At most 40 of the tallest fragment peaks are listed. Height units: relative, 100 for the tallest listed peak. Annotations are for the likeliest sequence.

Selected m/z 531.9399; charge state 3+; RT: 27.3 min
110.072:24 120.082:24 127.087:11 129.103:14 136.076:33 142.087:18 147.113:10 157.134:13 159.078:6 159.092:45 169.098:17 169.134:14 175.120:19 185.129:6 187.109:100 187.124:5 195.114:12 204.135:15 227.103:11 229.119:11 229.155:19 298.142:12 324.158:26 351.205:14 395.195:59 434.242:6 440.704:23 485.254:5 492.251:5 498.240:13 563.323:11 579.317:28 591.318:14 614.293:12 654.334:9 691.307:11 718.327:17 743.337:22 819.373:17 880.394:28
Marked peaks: 120.08 -> imm. F, 129.10 -> y1-H2O+, 136.08 -> imm. Y, 147.11 -> y1+, 157.13 -> a2+, 185.13 -> b2+, 187.11 -> y2-NH3+, 204.14 -> y2+, 298.14 -> int. PEA, 324.16 -> int. PPE, 351.21 -> y3+, 395.20 -> int. APPE, 434.24 -> y4-CH4SO+, 492.25 -> int. PPEAP, 498.24 -> y4+, 579.32 -> b6+, 591.32 -> int. PPEAPV, 718.33 -> y6+, 819.37 -> y7+
Assignment: IAPPEAPVTGYM[Oxidation]FGK (99%)
Modifications: oxidation on M12
Intensity explained: 56%
Cleavages seen: 8 of 14
Protein: Poly [ADP-ribose] polymerase 1 (PARP1, P09874)
Protein positions: 879-893
Organism: Homo sapiens
Neutral mass: 1592.798 Da
Residues whose order the peaks leave open: I1-A2, P3-A6, P7-V8, G10-Y11

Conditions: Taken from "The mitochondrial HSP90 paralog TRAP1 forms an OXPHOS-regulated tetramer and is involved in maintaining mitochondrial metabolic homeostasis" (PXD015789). The sample analysed here came from Homo sapiens. Conditions of this sample: strain: HEK293T; material: mitochondrial lysate pull-down; treatment: bait: TRAP1 E115A/R402A (low ATPase). The digest was prepared with trypsin. The fragmentation method was HCD, and the measurements were made on Q Exactive.